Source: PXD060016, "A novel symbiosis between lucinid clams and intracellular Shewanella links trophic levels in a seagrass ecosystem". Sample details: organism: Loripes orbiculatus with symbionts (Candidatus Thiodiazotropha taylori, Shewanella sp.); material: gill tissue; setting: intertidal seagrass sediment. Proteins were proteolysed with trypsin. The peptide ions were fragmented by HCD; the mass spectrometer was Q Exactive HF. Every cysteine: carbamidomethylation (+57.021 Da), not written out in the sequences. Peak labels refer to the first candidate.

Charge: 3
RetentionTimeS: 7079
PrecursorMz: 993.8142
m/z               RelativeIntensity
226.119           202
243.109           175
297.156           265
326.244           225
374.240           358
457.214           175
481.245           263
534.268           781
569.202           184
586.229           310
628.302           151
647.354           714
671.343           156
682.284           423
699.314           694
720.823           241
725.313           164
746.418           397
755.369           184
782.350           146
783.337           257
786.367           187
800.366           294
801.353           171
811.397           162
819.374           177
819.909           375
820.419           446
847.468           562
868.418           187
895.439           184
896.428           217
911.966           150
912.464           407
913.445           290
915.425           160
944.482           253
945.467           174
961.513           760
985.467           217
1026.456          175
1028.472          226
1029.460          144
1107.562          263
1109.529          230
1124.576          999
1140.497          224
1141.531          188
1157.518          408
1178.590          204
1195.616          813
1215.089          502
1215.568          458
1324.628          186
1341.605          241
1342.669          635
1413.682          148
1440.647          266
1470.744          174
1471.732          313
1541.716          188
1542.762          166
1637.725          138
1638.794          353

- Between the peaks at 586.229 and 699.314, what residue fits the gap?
  The gap amounts to 113.085; the matching residue is leucine or isoleucine (L/I) at residue mass 113.084.

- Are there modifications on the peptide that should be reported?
  No modifications to list.

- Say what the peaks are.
  internal-PAG at 226.12; b3+ at 243.11; internal-PAGA at 297.16; y3+ at 374.24; internal-PDML at 457.21; y4+ at 534.27; b6-NH3+ at 569.20; b6+ at 586.23; y5+ at 647.35; internal-PDMLTL at 671.34; b7-NH3+ at 682.28; b7+ at 699.31; y6+ at 746.42; b8-H2O+ at 782.35; b8-NH3+ at 783.34; b8+ at 800.37; y15-NH3++ at 811.40; y15++ at 819.91; y7+ at 847.47; b9-H2O+ at 895.44; b9-NH3+ at 896.43; y17++ at 911.97; b9+ at 913.45; y8-NH3+ at 944.48; y8+ at 961.51; b10+ at 1028.47; y9-NH3+ at 1107.56; y9+ at 1124.58; b11-NH3+ at 1140.50; b11+ at 1157.52; y10-NH3+ at 1178.59; y10+ at 1195.62; b13+ at 1341.61; y11+ at 1342.67; y13+ at 1470.74; b17+ at 1637.73

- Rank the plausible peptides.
  AGNPDMLTLDEPSPAGAFAYNTVLCNIK
Est. probability: 99%

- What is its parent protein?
  Molybdopterin-dependent oxidoreductase (JAZ07_09075, A0A9E4P588, Candidatus Thiodiazotropha), residues 802 to 829.

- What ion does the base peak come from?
  The signal at m/z 1124.576 is annotated y9+: the last 9 residues (YNTVLCNIK), charge 1+.

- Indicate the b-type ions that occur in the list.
  b3, b6, b7, b8, b9, b10, b11, b13 and b17.

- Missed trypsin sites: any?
  Zero missed sites.